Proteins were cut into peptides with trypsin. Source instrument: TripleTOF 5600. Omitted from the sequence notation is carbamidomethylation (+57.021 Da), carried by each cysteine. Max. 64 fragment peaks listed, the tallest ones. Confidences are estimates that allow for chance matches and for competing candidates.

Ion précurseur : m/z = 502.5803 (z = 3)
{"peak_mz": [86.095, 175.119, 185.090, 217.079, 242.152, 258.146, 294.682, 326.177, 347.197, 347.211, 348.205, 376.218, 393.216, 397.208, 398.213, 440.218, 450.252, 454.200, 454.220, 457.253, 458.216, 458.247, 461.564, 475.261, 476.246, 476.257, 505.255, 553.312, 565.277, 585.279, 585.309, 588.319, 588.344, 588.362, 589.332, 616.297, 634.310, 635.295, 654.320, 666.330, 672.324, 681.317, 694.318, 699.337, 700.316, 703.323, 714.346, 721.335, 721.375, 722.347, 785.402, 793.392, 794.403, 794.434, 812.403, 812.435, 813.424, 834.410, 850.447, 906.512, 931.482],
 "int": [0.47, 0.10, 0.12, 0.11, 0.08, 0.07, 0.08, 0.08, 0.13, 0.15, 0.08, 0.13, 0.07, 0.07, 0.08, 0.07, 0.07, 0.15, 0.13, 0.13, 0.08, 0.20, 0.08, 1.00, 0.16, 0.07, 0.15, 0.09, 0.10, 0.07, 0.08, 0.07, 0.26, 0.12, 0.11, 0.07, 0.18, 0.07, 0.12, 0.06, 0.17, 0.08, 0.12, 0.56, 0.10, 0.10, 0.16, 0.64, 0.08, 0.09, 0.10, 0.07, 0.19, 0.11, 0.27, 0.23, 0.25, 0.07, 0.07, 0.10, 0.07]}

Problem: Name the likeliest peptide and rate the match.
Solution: LGAVDESLSEETQK
Confidence: 99%

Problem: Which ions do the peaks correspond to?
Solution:
376.218,y3
505.255,y4
634.310,y5
721.335,y6
834.410,y7
242.152,b3
585.279,b6
672.324,b7
785.402,b8
258.146,y2-NH3
616.297,y5-H2O
703.323,y6-H2O
654.320,b7-H2O
86.095,L/I immonium